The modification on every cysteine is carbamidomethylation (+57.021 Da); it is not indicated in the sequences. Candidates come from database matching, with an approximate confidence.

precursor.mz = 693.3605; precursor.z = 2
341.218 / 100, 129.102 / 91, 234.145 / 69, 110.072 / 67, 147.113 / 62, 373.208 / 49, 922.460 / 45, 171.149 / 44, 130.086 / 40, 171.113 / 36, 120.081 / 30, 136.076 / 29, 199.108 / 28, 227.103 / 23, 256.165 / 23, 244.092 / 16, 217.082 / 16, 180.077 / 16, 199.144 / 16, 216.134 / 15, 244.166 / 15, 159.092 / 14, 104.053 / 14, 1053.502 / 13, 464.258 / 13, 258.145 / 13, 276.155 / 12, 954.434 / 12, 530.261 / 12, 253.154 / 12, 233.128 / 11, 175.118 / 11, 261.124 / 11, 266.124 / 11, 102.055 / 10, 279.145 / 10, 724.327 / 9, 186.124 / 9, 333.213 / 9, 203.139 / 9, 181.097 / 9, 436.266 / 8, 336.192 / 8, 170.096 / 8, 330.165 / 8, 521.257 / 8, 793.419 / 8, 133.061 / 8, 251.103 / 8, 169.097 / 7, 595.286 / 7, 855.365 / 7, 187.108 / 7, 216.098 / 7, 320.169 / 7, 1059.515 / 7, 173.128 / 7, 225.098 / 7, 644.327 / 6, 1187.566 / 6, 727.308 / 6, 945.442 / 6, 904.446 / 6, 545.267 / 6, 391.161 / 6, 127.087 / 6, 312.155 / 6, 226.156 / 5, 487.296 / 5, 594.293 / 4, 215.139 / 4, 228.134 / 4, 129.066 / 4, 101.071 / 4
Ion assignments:
102.055 Imm-E
104.053 Imm-M
110.072 Imm-H
129.102 y(1)-H2O
130.086 y(1)-NH3
147.113 y(1)
171.149 a(2)
199.144 b(2)
216.134 y(2)-H2O
228.134 internal-VGA
234.145 y(2)
256.165 b(3)
266.124 internal-GAH
312.155 internal-SLE-H2O
330.165 internal-SLE
333.213 y(3)
436.266 a(5)
464.258 b(5)
521.257 y(9)-H2O 2+
530.261 y(9) 2+
594.293 y(11) 2+
793.419 b(8)
904.446 b(9)-H2O
922.460 b(9)
1053.502 b(10)
1059.515 y(9)
1187.566 y(11)
Candidate sequences:
* VVGAHSLEEMVSK - 0.99
Molecular formula: C59H100N16O20S
Calculated mass: 1384.7021 Da
Precursor error: +3.2 ppm
Share of listed intensity explained: 49%
Bond coverage: 9 of 12
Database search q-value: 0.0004
Taxon: Equus caballus
Measured neutral mass: 1384.706 Da

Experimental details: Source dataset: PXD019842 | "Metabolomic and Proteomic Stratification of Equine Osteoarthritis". Derived from Equus caballus. Recorded for this sample: material: synovial fluid; extract: ProteoMiner depleted. The enzyme used for digestion was trypsin. For these measurements the instrument was Q Exactive.